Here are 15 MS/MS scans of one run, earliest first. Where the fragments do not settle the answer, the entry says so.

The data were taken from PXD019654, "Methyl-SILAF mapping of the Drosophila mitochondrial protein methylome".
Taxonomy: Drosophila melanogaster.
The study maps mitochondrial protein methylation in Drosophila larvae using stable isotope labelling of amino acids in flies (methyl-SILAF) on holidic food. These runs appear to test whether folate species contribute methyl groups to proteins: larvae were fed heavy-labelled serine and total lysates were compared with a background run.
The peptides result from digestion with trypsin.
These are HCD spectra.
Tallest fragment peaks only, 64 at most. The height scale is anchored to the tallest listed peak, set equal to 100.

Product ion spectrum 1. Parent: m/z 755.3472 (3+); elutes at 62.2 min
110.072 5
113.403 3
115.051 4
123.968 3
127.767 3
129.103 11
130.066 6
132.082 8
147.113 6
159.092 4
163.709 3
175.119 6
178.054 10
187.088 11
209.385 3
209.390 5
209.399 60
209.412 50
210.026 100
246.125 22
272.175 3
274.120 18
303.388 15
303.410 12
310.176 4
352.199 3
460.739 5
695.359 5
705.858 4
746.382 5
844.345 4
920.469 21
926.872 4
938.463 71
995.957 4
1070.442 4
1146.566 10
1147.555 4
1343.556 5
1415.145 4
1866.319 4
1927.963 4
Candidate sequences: {"SWSTSSQHTDPEPGATSSVSSK at M+1": "60%", "another sequence or form": "40%"}
Neutral mass: 2263.020 Da (M+1 peak)
Peaks accounted for: 147.113 y1; 695.359 y7; 920.469 y10; 460.739 y10^2; 1146.566 y12; 274.120 b2; 1343.556 b12; 129.103 y1-H2O; 246.125 a2; 110.072 immonium H; 159.092 immonium W

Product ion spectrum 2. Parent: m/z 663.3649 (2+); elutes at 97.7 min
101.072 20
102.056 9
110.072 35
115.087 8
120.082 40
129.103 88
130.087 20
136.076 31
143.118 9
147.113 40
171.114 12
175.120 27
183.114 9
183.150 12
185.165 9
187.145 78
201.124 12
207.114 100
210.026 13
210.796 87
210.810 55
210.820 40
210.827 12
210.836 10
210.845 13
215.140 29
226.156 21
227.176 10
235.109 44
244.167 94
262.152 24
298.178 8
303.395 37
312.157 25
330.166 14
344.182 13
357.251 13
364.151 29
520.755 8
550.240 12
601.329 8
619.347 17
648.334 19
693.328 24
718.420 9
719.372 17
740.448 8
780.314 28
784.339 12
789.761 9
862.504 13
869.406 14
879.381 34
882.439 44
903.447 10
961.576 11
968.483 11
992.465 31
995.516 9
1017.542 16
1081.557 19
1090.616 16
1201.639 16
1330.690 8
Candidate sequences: {"SFEVDKYVLPK at M+1": "99%"}
Calculated mass: 1323.7075 Da | Matched intensity: 40% | Neutral mass: 1324.715 Da (M+1 peak)
Peaks accounted for: 147.113 y1; 244.167 y2; 357.251 y3; 862.504 y7; 961.576 y8; 1090.616 y9; 619.347 y10^2; 235.109 b2; 364.151 b3; 869.406 b7; 968.483 b8; 1081.557 b9; 129.103 y1-H2O; 130.087 y1-NH3; 226.156 y2-H2O; 207.114 a2; 102.056 immonium E; 120.082 immonium F; 136.076 immonium Y

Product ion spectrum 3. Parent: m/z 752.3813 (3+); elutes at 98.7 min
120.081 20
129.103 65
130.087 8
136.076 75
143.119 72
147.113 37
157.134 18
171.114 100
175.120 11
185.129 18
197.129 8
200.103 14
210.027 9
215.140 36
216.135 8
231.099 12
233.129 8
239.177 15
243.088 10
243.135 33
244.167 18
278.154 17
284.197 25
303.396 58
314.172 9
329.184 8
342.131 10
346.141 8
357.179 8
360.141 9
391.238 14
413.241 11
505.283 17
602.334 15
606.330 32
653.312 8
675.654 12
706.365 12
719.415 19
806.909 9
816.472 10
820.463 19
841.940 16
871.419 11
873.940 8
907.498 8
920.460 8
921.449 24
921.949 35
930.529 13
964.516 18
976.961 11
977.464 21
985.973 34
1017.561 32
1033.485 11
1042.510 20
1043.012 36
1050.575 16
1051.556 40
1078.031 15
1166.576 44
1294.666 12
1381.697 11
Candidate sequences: {"VAIETEETSKDSGSTLTNLMK at M+1": "99%"}
Calculated mass: 2253.1046 Da | Matched intensity: 68% | Neutral mass: 2254.122 Da (M+1 peak)
Peaks accounted for: 147.113 y1; 278.154 y2; 391.238 y3; 505.283 y4; 606.330 y5; 719.415 y6; 820.463 y7; 907.498 y8; 964.516 y9; 1051.556 y10; 1166.576 y11; 1294.666 y12; 1381.697 y13; 921.449 y17^2; 985.973 y18^2; 1042.510 y19^2; 1078.031 y20^2; 171.114 b2; 284.197 b3; 413.241 b4; 129.103 y1-H2O; 130.087 y1-NH3; 976.961 y18-H2O^2; 977.464 y18-NH3^2; 143.119 a2; 157.134 int. AI-CO; 185.129 int. AI; 197.129 int. TL-H2O; 215.140 int. TL; 216.135 int. SK; 231.099 int. ET; 243.135 int. IE; 314.172 int. AIE; 329.184 int. LTN; 342.131 int. ETE-H2O; 360.141 int. ETE; 921.949 y17^2 M+1; 1043.012 y19^2 M+1

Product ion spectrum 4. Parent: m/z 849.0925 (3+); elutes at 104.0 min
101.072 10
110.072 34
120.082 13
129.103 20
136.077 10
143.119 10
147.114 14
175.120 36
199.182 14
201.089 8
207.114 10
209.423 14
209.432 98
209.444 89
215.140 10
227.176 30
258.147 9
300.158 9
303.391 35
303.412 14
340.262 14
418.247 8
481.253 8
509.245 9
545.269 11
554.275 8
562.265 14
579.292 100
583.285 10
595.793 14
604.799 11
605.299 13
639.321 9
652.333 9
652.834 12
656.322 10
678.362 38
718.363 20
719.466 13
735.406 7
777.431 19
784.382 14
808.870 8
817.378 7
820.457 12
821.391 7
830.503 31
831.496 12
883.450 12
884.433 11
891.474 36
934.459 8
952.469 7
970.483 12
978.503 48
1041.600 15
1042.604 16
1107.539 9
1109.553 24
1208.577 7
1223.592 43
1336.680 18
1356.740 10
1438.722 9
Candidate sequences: {"GLSNHFQVSHTINMSNVVPSGYR at M+1": "99%"}
Calculated mass: 2543.2339 Da | Matched intensity: 55% | Neutral mass: 2544.256 Da (M+1 peak)
Peaks accounted for: 175.120 y1; 579.292 y5; 678.362 y6; 777.431 y7; 891.474 y8; 978.503 y9; 1109.553 y10; 1223.592 y11; 1336.680 y12; 258.147 b3; 509.245 b5; 656.322 b6; 784.382 b7; 883.450 b8; 970.483 b9; 1107.539 b10; 554.275 b10^2; 1208.577 b11; 604.799 b11^2; 718.363 b13^2; 884.433 b16^2; 562.265 y5-NH3; 952.469 b9-H2O; 545.269 b10-H2O^2; 595.793 b11-H2O^2; 652.333 b12-H2O^2; 652.834 b12-NH3^2; 143.119 a2; 481.253 a5; 215.140 int. TI; 101.072 immonium Q; 110.072 immonium H; 120.082 immonium F; 136.077 immonium Y; 605.299 b11^2 M+1

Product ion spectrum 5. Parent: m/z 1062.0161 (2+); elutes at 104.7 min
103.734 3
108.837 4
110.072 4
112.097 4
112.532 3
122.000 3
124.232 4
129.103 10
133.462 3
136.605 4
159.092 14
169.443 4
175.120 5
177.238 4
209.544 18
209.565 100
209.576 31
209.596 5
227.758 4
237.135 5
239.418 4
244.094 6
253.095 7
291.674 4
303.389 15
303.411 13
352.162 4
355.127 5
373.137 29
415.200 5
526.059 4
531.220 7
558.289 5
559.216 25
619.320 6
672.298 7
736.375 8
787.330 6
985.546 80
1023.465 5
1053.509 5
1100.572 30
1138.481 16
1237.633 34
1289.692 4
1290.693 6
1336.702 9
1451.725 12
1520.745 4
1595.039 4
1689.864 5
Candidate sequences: {"(+27.99)-TNEWIDVHDPATNQVVTR": "85%", "another sequence or form": "15%"}
Calculated mass: 2122.0079 Da | Precursor error: +4.6 ppm | Matched intensity: 54% | Neutral mass: 2122.018 Da
Peaks accounted for: 175.120 y1; 985.546 y9; 1100.572 y10; 1237.633 y11; 619.320 y11^2; 1336.702 y12; 1451.725 y13; 244.094 b2; 373.137 b3; 559.216 b4; 672.298 b5; 787.330 b6; 1023.465 b8; 1138.481 b9; 355.127 b3-H2O; 531.220 a4; 1053.509 p-NH3^2; 237.135 int. VH; 253.095 int. HD; 352.162 int. DVH; 415.200 int. WID; 110.072 immonium H; 159.092 immonium W

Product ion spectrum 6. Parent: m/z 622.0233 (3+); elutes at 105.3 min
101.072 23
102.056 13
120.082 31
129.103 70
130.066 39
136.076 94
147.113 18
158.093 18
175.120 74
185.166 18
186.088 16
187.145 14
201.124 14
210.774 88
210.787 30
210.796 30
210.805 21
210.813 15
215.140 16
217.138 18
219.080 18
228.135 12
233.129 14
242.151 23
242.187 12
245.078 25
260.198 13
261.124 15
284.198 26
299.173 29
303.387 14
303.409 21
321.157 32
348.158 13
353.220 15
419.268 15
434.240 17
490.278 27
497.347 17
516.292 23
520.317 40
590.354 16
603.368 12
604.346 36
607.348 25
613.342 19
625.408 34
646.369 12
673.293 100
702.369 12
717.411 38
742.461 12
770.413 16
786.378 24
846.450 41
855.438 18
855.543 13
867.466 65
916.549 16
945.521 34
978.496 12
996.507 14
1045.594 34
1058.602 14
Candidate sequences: {"LKAAIQIQEPYSPYLK at M+2": "99%"}
Calculated mass: 1861.0349 Da | Matched intensity: 29% | Neutral mass: 1863.048 Da (M+2 peak)
Peaks accounted for: 147.113 y1; 260.198 y2; 520.317 y4; 607.348 y5; 770.413 y6; 867.466 y7; 434.240 y7^2; 996.507 y8; 242.187 b2; 497.347 b5; 625.408 b6; 129.103 y1-H2O; 978.496 y8-H2O; 348.158 int. PYS; 101.072 immonium Q; 102.056 immonium E; 136.076 immonium Y

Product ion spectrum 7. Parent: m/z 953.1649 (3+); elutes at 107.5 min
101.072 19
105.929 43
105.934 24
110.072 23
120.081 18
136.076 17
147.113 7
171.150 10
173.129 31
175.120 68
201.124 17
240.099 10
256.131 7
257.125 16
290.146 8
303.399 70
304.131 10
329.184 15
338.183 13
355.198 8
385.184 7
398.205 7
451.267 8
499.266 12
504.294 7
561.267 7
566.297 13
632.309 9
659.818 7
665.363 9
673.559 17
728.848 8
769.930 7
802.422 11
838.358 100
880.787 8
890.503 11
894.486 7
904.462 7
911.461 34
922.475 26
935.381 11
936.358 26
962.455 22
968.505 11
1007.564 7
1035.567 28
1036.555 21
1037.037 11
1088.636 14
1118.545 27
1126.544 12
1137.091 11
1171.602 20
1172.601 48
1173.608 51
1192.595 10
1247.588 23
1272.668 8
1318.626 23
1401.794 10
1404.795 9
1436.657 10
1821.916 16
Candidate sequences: {"SIQQQSLHIPVLGHAEGVC(+57.02)HVYIDR at M+1": "99%"}
Calculated mass: 2855.4501 Da | Matched intensity: 44% | Neutral mass: 2856.473 Da (M+1 peak)
Peaks accounted for: 175.120 y1; 290.146 y2; 566.297 y4; 665.363 y5; 802.422 y6; 962.455 y7; 1118.545 y9; 1247.588 y10; 1318.626 y11; 659.818 y11^2; 1821.916 y16; 911.461 y16^2; 201.124 b2; 329.184 b3; 922.475 b8; 1035.567 b9; 1401.794 b13; 769.930 b14^2; 904.462 b8-H2O; 1137.091 b21-H2O^2; 173.129 a2; 894.486 a8; 1007.564 a9; 338.183 int. SLH; 385.184 int. QQQ; 451.267 int. SLHI; 504.294 int. PVLGH; 101.072 immonium Q; 110.072 immonium H; 136.076 immonium Y

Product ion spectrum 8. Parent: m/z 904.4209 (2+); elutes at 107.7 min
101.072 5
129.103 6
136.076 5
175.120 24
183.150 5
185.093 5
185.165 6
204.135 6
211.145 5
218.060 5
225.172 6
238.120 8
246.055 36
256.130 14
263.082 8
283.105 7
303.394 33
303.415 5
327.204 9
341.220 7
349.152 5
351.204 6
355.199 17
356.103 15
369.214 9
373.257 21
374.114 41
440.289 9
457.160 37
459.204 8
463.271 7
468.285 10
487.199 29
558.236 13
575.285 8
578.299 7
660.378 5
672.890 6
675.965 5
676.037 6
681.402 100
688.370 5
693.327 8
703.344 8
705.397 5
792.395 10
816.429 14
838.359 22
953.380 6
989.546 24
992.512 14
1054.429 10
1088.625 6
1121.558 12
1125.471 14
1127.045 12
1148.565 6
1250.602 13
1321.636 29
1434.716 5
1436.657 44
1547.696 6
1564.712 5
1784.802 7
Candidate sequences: {"(+27.99)-GC(+57.02)QIAEESLVDDMKGK": "85%", "another sequence or form": "15%"}
Calculated mass: 1806.8128 Da | Precursor error: +8.0 ppm | Matched intensity: 32% | Neutral mass: 1806.827 Da
Peaks accounted for: 204.135 y2; 463.271 y4; 578.299 y5; 693.327 y6; 792.395 y7; 992.512 y9; 1121.558 y10; 1250.602 y11; 1321.636 y12; 1434.716 y13; 246.055 b2; 374.114 b3; 487.199 b4; 558.236 b5; 129.103 y1-H2O; 356.103 b3-H2O; 218.060 a2; 459.204 a4; 101.072 immonium Q

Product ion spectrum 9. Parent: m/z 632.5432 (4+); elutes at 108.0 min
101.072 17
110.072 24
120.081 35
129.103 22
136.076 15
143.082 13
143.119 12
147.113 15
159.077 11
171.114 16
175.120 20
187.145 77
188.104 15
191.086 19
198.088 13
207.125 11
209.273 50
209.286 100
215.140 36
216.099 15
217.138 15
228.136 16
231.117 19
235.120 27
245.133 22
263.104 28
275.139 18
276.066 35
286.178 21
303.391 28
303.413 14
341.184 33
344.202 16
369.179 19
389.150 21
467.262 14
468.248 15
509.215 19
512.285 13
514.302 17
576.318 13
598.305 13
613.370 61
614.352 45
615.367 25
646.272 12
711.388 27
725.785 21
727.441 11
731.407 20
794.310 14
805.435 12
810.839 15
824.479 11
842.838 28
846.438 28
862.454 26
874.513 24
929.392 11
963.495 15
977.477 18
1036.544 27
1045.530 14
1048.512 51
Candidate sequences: {"QSGLVMLLPHGMEGM(+15.99)GPEHSSC(+57.02)R at M+1": "55%", "QSGLVMLLPHGM(+15.99)EGMGPEHSSC(+57.02)R at M+1": "35%"}
Neutral mass: 2526.144 Da (M+1 peak)
Peaks accounted for, taking the likeliest candidate: 175.120 y1; 509.215 y4; 646.272 y5; 929.392 y8; 725.785 y13^2; 794.310 y14^2; 842.838 y15^2; 216.099 b2; 810.839 y15-CH4SO^2; 198.088 b2-H2O; 369.179 b4-NH3; 467.262 b5-H2O; 468.248 b5-NH3; 598.305 b6-H2O; 711.388 b7-H2O; 824.479 b8-H2O; 101.072 a1; 188.104 a2; 344.202 int. LVM; 110.072 immonium H

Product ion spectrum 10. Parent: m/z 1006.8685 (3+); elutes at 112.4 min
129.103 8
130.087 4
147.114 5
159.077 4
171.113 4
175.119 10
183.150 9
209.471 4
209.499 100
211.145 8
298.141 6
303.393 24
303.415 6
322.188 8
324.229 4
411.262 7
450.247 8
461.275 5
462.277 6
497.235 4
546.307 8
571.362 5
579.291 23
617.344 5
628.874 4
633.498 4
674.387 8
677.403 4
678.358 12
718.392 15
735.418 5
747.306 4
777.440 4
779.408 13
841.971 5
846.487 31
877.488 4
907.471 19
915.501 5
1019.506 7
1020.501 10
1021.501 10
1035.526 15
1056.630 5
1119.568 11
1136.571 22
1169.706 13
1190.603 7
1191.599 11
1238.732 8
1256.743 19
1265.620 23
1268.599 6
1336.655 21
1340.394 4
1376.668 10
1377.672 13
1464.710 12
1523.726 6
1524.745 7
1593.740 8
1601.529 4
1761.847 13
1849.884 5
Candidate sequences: {"RFLEATKPLLSPAEQAETQQTVEQFR at M+1": "99%"}
Calculated mass: 3016.5618 Da | Matched intensity: 52% | Neutral mass: 3017.584 Da (M+1 peak)
Peaks accounted for: 175.119 y1; 322.188 y2; 450.247 y3; 579.291 y4; 678.358 y5; 779.408 y6; 907.471 y7; 1035.526 y8; 1136.571 y9; 1265.620 y10; 1336.655 y11; 1464.710 y12; 1761.847 y15; 546.307 b4; 617.344 b5; 718.392 b6; 846.487 b7; 1056.630 b9; 1169.706 b10; 1256.743 b11; 628.874 b11^2; 677.403 b12^2; 777.440 b14^2; 1238.732 b11-H2O; 183.150 int. PL-CO; 211.145 int. PL; 298.141 int. PAE; 324.229 int. PLL; 411.262 int. PLLS; 497.235 int. PAEQA

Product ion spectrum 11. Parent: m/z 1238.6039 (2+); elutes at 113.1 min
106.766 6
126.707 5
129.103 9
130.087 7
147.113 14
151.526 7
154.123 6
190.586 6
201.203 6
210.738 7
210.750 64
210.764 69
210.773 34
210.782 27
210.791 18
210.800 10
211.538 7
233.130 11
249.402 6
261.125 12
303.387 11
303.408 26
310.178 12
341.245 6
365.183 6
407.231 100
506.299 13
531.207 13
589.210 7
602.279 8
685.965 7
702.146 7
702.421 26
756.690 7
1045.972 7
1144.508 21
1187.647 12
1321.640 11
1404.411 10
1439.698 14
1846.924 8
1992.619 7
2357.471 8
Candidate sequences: {"VNSDDVPIFQAHGDYDPVVPYK at M+1": "90%"}
Calculated mass: 2474.1754 Da | Matched intensity: 29% | Neutral mass: 2475.193 Da (M+1 peak)
Peaks accounted for: 147.113 y1; 310.178 y2; 407.231 y3; 506.299 y4; 702.421 y6; 531.207 b5; 129.103 y1-H2O; 130.087 y1-NH3

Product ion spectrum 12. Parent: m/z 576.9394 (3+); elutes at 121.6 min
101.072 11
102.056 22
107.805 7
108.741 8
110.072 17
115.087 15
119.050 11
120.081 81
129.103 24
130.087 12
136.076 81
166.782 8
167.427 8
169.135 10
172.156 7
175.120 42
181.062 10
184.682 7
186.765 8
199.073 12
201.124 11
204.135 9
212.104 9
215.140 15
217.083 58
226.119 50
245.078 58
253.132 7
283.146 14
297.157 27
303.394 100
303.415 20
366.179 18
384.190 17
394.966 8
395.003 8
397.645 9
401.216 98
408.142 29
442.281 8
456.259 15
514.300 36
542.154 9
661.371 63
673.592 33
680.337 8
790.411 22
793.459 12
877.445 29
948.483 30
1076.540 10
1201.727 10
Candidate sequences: {"DEYFPQASEFLPER at M+1": "99%"}
Calculated mass: 1726.7839 Da | Matched intensity: 61% | Neutral mass: 1727.796 Da (M+1 peak)
Peaks accounted for: 175.120 y1; 401.216 y3; 514.300 y4; 661.371 y5; 790.411 y6; 877.445 y7; 948.483 y8; 1076.540 y9; 245.078 b2; 408.142 b3; 384.190 y3-NH3; 217.083 a2; 226.119 int. PQ; 297.157 int. PQA; 101.072 immonium Q; 102.056 immonium E; 120.081 immonium F; 136.076 immonium Y

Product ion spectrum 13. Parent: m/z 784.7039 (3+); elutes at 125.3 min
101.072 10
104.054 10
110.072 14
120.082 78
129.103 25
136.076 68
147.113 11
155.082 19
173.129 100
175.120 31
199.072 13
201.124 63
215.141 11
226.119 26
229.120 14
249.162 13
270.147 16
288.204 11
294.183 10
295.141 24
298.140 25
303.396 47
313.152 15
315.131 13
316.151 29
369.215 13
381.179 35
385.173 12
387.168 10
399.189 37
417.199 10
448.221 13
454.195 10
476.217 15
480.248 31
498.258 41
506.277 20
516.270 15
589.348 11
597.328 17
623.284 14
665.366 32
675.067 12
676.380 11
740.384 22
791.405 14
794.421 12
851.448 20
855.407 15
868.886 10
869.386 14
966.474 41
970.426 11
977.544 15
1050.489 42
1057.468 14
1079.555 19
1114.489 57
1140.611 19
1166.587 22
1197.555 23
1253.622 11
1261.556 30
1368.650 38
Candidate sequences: {"ESVTVVPGASYFGSDDSFAM(+15.99)IR at M+1": "99%"}
Calculated mass: 2350.0787 Da | Matched intensity: 50% | Neutral mass: 2351.090 Da (M+1 peak)
Peaks accounted for: 175.120 y1; 288.204 y2; 506.277 y4; 740.384 y6; 855.407 y7; 970.426 y8; 1057.468 y9; 1114.489 y10; 1261.556 y11; 868.886 y16^2; 316.151 b3; 417.199 b4; 516.270 b5; 589.348 y5-CH4SO; 676.380 y6-CH4SO; 791.405 y7-CH4SO; 1050.489 y10-CH4SO; 1197.555 y11-CH4SO; 199.072 b2-H2O; 298.140 b3-H2O; 399.189 b4-H2O; 498.258 b5-H2O; 597.328 b6-H2O; 226.119 int. PGA; 313.152 int. PGAS; 476.217 int. PGASY; 623.284 int. PGASYF; 104.054 immonium M; 120.082 immonium F; 136.076 immonium Y; 869.386 y16^2 M+1

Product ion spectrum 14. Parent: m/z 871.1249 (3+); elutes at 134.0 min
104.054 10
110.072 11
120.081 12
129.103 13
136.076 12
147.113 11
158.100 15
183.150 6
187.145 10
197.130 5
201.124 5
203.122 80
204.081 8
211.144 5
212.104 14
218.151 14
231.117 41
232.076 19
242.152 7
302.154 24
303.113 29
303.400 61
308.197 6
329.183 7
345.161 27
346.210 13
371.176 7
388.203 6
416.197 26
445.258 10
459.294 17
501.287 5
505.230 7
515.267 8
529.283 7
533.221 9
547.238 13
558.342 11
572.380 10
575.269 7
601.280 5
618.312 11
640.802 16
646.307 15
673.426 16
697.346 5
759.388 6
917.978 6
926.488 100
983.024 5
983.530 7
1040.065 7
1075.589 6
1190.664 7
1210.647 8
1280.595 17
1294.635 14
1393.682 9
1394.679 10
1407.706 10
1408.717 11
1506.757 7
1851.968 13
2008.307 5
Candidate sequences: {"MVAC(+57.02)ALIPPLHLSYNENDILQAK at M+1": "99%"}
Calculated mass: 2609.3346 Da | Matched intensity: 69% | Neutral mass: 2610.353 Da (M+1 peak)
Peaks accounted for: 147.113 y1; 218.151 y2; 346.210 y3; 459.294 y4; 572.380 y5; 1294.635 y11; 1407.706 y12; 1851.968 y16; 926.488 y16^2; 983.024 y17^2; 231.117 b2; 302.154 b3; 533.221 b5; 646.307 b6; 759.388 b7; 129.103 y1-H2O; 201.124 y2-NH3; 329.183 y3-NH3; 917.978 y16-NH3^2; 203.122 a2; 505.230 a5; 618.312 a6; 183.150 int. IP-CO; 204.081 int. AC(+57.02)-CO; 211.144 int. IP; 232.076 int. AC(+57.02); 242.152 int. LQ; 303.113 int. AC(+57.02)A; 308.197 int. IPP; 345.161 int. C(+57.02)AL; 416.197 int. AC(+57.02)AL; 445.258 int. PPLH; 558.342 int. PPLHL; 104.054 immonium M; 110.072 immonium H; 136.076 immonium Y; 983.530 y17^2 M+1; 1408.717 y12 M+1

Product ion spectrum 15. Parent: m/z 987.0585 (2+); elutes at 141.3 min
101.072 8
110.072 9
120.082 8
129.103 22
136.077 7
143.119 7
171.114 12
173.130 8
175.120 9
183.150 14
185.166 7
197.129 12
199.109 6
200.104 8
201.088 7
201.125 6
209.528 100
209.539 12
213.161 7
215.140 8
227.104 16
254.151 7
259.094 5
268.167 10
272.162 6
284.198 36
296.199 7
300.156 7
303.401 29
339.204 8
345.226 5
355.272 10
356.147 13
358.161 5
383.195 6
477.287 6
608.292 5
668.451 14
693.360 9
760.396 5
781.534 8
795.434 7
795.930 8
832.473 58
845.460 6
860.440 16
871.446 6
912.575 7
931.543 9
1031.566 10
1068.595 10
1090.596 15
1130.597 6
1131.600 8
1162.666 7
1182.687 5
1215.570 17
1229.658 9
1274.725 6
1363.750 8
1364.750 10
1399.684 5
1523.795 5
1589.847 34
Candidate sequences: {"LGLVPEGGSSYMLPLILGR at M+1": "99%"}
Calculated mass: 1971.0863 Da | Matched intensity: 24% | Neutral mass: 1972.102 Da (M+1 peak)
Peaks accounted for: 175.120 y1; 345.226 y3; 668.451 y6; 781.534 y7; 912.575 y8; 1162.666 y10; 1363.750 y13; 1589.847 y15; 795.434 y15^2; 171.114 b2; 284.198 b3; 143.119 a2; 383.195 int. VPEG; 136.077 immonium Y; 795.930 y15^2 M+1; 1364.750 y13 M+1